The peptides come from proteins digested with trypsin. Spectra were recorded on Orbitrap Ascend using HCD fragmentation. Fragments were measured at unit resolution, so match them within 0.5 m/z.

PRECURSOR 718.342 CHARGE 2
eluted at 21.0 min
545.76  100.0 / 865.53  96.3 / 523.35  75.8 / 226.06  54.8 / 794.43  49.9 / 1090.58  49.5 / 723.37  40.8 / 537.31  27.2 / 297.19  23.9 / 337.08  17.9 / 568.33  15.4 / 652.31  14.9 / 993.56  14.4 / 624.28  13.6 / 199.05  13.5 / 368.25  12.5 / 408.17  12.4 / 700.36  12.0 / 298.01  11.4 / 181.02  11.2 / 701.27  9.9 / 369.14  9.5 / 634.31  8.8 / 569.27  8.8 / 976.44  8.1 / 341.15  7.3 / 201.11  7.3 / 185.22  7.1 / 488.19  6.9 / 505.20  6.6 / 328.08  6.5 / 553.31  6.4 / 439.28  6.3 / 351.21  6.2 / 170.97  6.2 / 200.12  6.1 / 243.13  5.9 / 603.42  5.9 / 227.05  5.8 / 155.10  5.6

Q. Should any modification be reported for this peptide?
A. Yes, the peptide is modified: a heavy SILAC label on K14.

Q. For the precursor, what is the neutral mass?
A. Computed: 1434.669 Da. Method: (m/z − 1.00728) × 2.

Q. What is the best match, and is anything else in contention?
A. ESEPQAAAEPAEAK(+8) (confidence 99%)

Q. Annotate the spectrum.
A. {"155.10": "y1", "199.05": "b2-H2O", "226.06": "y2", "328.08": "b3-H2O", "408.17": "y4-H2O", "488.19": "y10-H2O++", "505.20": "y5-H2O", "523.35": "y5", "545.76": "y11++", "553.31": "b5-H2O", "624.28": "b6-H2O", "634.31": "y6-H2O", "652.31": "y6", "723.37": "y7", "794.43": "y8", "865.53": "y9", "976.44": "y10-NH3", "993.56": "y10", "1090.58": "y11"}

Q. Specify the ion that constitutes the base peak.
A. The signal at m/z 545.76 corresponds to y11++, namely the last 11 residues (PQAAAEPAEAK), charge 2+.